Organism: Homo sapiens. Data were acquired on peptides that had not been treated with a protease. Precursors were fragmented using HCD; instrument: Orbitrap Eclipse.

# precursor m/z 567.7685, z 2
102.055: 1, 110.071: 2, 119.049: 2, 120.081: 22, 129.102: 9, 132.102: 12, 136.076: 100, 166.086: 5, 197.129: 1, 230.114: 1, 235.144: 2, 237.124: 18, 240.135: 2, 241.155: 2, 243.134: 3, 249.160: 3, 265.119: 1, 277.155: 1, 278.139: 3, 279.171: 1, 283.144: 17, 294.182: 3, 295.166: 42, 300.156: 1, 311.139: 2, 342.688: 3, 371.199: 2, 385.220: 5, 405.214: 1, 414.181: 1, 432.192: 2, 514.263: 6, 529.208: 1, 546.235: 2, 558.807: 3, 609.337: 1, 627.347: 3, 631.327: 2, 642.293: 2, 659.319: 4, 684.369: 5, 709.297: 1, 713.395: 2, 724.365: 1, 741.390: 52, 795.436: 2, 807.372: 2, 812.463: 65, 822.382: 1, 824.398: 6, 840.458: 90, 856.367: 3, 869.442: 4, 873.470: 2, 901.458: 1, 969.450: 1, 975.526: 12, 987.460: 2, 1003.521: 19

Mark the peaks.
136.08 is imm Y, 120.08 is imm F, 283.14 is a2, 824.40 is y7, 166.09 is y1, 856.37 is b7, 432.19 is int. GDKM, 807.37 is y7-NH3, 987.46 is y8, 311.14 is b2, 279.17 is y2, 969.45 is b8

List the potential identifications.
FYGDKMNLF 98%
Another precursor seems to contribute: RLDELGGVYL [z=2] - 132.10 is y1, 295.17 is y2, 385.22 is b3, 514.26 is b4, 627.35 is b5, 684.37 is b6, 741.39 is b7, 840.46 is b8, 1003.52 is b9